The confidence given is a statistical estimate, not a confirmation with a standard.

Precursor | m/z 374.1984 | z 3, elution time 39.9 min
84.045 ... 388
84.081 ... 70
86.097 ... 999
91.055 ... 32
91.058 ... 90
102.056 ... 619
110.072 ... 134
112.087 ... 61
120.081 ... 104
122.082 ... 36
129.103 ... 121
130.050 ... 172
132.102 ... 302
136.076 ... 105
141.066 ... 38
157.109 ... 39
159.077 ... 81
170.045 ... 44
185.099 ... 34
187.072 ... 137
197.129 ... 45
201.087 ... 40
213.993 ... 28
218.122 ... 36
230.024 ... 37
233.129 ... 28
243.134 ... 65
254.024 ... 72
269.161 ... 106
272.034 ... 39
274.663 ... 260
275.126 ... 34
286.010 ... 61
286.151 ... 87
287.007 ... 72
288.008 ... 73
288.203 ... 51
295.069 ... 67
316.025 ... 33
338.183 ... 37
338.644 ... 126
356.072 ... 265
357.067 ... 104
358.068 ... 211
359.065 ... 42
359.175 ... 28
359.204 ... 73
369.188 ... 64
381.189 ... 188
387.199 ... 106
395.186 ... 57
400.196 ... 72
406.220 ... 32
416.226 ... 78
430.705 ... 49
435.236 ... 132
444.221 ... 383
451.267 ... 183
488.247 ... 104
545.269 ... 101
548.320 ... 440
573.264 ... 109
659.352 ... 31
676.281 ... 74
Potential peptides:
  RETGEPYRL | very high
Modifications: none
Chemical formula: C48H77N15O16
Calculated mass: 1119.5673 Da
Precursor error: +5.4 ppm
Cleavages seen: 7 of 8
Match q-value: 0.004
Protein match: Eukaryotic translation initiation factor 4 gamma 1 (EIF4G1, Q04637)
Taxon: Homo sapiens
Measured neutral mass: 1119.573 Da
Order not fixed by the main ion series: R1-E2
Identified fragments:
m/z 132.102: y1
m/z 288.203: y2
m/z 451.267: y3
m/z 548.320: y4
m/z 274.663: y4++
m/z 286.151: b2
m/z 387.199: b3
m/z 444.221: b4
m/z 573.264: b5
m/z 659.352: y5-H2O
m/z 369.188: b3-H2O
m/z 185.099: b3-H2O++
m/z 359.204: a3
m/z 416.226: a4
m/z 545.269: a5
m/z 141.066: TG-H2O internal
m/z 159.077: TG internal
m/z 187.072: GE internal
m/z 84.045: imm E-H2O
m/z 86.097: imm L/I
m/z 102.056: imm E
m/z 112.087: imm R-NH3
m/z 136.076: imm Y

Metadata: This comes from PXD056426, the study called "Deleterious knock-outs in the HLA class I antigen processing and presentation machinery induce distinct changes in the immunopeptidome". This one is from Homo sapiens. Sample details: strain: HAP1; material: cultured cells; extract: HLA class I immunopeptides (W6/32 immunoprecipitation). The workflow contained no protease digestion step. The spectra come from Q Exactive HF, and fragmentation was by HCD.